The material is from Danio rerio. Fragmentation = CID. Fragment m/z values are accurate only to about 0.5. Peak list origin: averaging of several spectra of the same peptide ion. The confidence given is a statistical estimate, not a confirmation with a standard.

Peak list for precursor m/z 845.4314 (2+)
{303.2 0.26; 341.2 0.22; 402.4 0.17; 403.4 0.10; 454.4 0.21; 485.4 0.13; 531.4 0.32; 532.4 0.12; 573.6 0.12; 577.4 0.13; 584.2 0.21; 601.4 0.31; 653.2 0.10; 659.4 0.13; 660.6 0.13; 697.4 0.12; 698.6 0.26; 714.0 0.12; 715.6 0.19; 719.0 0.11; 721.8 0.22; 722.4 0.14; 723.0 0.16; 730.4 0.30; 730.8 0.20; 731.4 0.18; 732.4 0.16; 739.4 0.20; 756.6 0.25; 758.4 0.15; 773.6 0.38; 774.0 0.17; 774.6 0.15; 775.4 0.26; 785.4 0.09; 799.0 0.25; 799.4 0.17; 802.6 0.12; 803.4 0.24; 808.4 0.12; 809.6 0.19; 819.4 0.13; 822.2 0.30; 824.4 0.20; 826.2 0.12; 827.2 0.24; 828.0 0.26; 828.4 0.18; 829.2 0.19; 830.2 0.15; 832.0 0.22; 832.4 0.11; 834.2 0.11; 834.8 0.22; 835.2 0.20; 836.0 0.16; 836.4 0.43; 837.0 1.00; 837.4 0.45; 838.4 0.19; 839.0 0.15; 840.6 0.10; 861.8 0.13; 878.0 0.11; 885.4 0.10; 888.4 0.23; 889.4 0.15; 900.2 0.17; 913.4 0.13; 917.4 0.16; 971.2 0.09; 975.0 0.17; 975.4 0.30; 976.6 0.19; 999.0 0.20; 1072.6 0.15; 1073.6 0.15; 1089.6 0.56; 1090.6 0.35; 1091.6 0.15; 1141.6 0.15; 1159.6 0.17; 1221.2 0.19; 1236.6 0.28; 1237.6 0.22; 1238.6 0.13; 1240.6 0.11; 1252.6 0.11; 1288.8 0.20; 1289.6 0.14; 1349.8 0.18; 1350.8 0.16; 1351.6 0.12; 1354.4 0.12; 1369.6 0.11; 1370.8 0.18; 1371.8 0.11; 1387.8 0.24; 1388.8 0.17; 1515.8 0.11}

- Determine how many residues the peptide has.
  The peptide is 14 residues long.

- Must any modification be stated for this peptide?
  No, none.

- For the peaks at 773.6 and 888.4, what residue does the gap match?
  Gap: 114.8 | Match: aspartate (D) | Residue mass: 115.0

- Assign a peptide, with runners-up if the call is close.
  LVQLFNSDNQEVQR (prob. 99%)

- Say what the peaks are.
  303.2 y(2); 402.4 y(3); 531.4 y(4); 659.4 y(5); 773.6 y(6); 888.4 y(7); 975.4 y(8); 1089.6 y(9); 1236.6 y(10); 1349.8 y(11); 739.4 y(12)++; 341.2 b(3); 454.4 b(4); 601.4 b(5); 715.6 b(6); 802.6 b(7); 917.4 b(8); 1159.6 b(10); 1288.8 b(11); 1387.8 b(12); 1515.8 b(13); 697.4 b(6)-H2O; 785.4 b(7)-NH3; 1141.6 b(10)-H2O; 836.4 p-H2O++; 837.4 p-NH3++; 532.4 y(4) isotope; 889.4 y(7) isotope; 976.6 y(8) isotope; 1090.6 y(9) isotope; 1237.6 y(10) isotope; 1350.8 y(11) isotope; 1388.8 b(12) isotope

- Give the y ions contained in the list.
  y2, y3, y4, y5, y6, y7, y8, y9, y10, y11 and y12.

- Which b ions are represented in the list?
  b3, b4, b5, b6, b7, b8, b10, b11, b12 and b13.